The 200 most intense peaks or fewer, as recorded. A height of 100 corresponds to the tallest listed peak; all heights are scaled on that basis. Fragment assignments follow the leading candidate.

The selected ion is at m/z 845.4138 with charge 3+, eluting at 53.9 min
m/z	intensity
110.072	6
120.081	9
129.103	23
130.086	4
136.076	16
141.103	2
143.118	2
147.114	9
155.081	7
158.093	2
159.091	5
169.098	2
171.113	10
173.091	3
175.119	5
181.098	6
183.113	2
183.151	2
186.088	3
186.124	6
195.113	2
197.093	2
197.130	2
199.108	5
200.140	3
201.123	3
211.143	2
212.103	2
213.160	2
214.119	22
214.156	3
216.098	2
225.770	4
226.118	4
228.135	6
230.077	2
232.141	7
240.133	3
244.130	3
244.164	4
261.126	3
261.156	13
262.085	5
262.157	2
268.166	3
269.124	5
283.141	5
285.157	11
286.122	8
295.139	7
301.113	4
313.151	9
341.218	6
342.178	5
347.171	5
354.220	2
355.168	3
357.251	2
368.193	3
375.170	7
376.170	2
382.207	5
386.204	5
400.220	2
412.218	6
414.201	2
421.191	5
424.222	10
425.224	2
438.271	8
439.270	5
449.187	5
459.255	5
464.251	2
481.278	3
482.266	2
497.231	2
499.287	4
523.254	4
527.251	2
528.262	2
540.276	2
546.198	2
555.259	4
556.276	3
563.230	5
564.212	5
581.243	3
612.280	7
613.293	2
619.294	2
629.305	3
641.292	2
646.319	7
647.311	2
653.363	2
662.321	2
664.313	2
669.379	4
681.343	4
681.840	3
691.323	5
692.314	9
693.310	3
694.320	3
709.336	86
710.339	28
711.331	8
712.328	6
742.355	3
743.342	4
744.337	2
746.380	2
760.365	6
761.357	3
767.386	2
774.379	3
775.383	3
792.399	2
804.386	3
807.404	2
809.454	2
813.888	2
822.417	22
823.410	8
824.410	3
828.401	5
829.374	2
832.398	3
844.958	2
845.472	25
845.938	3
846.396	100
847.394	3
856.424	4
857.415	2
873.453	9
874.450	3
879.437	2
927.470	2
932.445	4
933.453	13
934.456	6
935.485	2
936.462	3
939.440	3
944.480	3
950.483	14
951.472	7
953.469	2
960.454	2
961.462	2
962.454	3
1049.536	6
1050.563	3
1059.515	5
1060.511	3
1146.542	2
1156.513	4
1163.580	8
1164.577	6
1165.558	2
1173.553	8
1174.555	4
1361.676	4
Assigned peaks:
129.103  y1-H2O+
130.086  y1-NH3+
136.076  immonium Y
147.114  y1+
155.081  PG internal
158.093  NA-CO internal
171.113  PT-CO internal
173.091  AT internal
181.098  PT-H2O internal
183.151  LP-CO internal
186.088  NA internal
186.124  a2+
197.093  b2-NH3+
199.108  PT internal
200.140  NI-CO internal
211.143  LP internal
212.103  NP internal
214.119  b2+
216.098  TN internal
228.135  NI internal
230.077  DN internal
244.130  y2-NH3+
261.126  LM[+15.9949] internal
261.156  y2+
262.085  M[+15.9949]N internal
262.157  y2+ 13C
268.166  LPG internal
285.157  b3+
286.122  PGM internal
295.139  NPT-H2O internal
301.113  ADN internal
313.151  NPT internal
341.218  VQL internal
342.178  NVQ internal
355.168  y6++
368.193  b4-H2O+
375.170  LM[+15.9949]N internal
376.170  LM[+15.9949]N internal 13C
386.204  b4+
400.220  NATL internal
412.218  PTNV internal
414.201  NIAD internal
424.222  y3+
425.224  y3+ 13C
438.271  VQLP internal
439.270  VQLP internal 13C
449.187  PGMY internal
481.278  b5-H2O+
482.266  b5-NH3+
499.287  b5+
540.276  PTNVQ internal
555.259  y4+
563.230  PGMYN internal
612.280  y5+
629.305  b6-NH3+
646.319  b6+
653.363  PTNVQL internal
681.343  y12++
681.840  y12++ 13C
692.314  y6-NH3+
709.336  y6+
710.339  y6+ 13C
742.355  b7-H2O+
743.342  b7-NH3+
760.365  b7+
774.379  y21+++
809.454  b8-CH4SO+
822.417  y7+
856.424  b8-NH3+
873.453  b8+
874.450  b8+ 13C
879.437  y16-NH3++
927.470  b9-NH3+
933.453  y8-NH3+
934.456  y8-NH3+ 13C
936.462  y17-NH3++
944.480  b9+
950.483  y8+
1049.536  y9+
1059.515  b10+
1060.511  b10+ 13C
1146.542  y10-NH3+
1156.513  b11-NH3+
1163.580  y10+
1164.577  y10+ 13C
1173.553  b11+
1174.555  b11+ 13C
1361.676  y12+
Likeliest peptide: VNATLM[+15.9949]NIADNPTNVQLPGMYNK 99%
PTMs: oxidation on M6; Precursor mass error: -4.3 ppm; Bonds covered: 20 of 22; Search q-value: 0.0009; Order taken from the database: V1-N2, P12-T13

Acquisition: Cleaved with trypsin. These are HCD spectra.